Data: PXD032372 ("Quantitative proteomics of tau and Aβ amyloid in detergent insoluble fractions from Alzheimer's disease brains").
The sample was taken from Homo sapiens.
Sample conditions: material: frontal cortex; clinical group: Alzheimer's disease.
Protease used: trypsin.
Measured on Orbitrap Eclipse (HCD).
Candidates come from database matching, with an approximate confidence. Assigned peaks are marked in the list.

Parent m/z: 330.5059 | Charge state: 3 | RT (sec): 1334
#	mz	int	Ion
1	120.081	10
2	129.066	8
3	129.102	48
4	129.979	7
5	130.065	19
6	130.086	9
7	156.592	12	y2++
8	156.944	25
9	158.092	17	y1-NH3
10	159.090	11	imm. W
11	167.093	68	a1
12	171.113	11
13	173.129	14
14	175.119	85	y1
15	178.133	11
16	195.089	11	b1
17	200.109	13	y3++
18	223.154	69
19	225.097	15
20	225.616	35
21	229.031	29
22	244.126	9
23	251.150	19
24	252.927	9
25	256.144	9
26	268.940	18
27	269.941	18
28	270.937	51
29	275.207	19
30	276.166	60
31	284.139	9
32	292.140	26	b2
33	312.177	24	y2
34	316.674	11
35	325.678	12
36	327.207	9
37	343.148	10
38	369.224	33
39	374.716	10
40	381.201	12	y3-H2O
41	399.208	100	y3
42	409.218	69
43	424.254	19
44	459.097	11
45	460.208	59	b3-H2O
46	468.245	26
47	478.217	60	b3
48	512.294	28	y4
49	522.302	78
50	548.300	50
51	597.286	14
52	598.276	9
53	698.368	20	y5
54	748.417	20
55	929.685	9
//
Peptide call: (cam)-HPWISHR
Estimated confidence: tentative
Alternatives: H(cam)PWISHR (speculative)
Protein match: Calcium/calmodulin-dependent protein kinase type II subunit alpha (CAMK2A, Q9UQM7)